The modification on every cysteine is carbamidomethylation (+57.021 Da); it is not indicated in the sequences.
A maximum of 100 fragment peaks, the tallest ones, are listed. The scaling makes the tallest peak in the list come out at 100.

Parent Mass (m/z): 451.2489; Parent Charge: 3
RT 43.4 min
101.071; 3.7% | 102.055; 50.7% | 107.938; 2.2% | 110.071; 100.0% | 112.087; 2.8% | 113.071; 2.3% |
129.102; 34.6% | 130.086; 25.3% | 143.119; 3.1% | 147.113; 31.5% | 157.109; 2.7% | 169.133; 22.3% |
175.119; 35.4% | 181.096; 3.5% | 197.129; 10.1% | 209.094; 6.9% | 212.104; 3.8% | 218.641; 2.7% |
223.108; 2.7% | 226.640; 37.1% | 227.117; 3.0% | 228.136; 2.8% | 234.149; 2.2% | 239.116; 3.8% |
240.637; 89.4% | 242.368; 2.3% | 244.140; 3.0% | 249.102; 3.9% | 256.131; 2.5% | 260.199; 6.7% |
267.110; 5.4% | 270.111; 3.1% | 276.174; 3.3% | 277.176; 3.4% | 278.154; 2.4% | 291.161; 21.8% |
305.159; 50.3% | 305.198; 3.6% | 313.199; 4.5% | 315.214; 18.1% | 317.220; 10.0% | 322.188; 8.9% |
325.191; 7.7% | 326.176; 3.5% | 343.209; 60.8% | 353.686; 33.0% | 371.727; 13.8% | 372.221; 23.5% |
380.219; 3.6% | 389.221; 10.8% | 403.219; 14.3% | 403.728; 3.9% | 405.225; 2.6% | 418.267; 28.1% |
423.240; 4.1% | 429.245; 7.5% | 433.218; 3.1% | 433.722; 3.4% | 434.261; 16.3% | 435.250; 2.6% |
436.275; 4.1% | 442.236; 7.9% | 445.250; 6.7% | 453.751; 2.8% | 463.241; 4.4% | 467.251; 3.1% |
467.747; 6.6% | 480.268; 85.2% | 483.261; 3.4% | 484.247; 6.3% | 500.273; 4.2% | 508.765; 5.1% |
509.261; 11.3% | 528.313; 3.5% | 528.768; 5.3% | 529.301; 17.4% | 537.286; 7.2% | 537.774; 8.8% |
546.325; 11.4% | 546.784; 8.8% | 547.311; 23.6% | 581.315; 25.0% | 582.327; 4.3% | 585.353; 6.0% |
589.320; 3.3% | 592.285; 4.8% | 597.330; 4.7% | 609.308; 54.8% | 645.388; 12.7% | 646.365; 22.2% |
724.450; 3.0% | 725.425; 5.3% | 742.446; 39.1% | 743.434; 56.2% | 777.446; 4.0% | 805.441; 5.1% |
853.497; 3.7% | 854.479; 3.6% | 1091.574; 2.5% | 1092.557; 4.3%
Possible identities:
1. RSVHEPVQ[+0.9840]TGLK, probability 0.80
2. RSVHEPVQTGLK picked at isotope +1, probability 0.20
Source protein: ATP synthase subunit alpha, mitochondrial (ATP1, P07251) | Protein positions: 177-188
Explained peaks under the best match:
mz,ion
147.113,y1 +K
260.199,y2 +L
317.220,y3 +G
418.267,y4 +T
547.311,y5 +Q[+0.9840]
646.365,y6 +V
743.434,y7 +P
372.221,y7^2
244.140,b2 +RS
343.209,b3 +V
480.268,b4 +H
240.637,b4^2
609.308,b5 +E
305.159,b5^2
353.686,b6^2 +P
805.441,b7 +V
403.219,b7^2
467.747,b8^2 +Q[+0.9840]
1092.557,b10 +TG
546.784,b10^2
129.102,y1-18
130.086,y1-17
529.301,y5-18
725.425,y7-18
1091.574,y10-17
589.320,y11-18^2
227.117,b2-17
326.176,b3-17
463.241,b4-17
592.285,b5-17
509.261,b9-18^2
537.774,b10-18^2
315.214,a3
581.315,a5
445.250,parent-18^3
169.133,int. PV-28
197.129,int. PV
239.116,int. HE-28
267.110,int. HE
597.330,int. PVQ[+0.9840]TGL
102.055,imm E
110.071,imm H
112.087,imm R-17

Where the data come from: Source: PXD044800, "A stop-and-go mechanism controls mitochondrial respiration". organism=Saccharomyces cerevisiae. The sample: material: mitochondria. Proteins were digested with trypsin. Spectrometer: Orbitrap Exploris 480.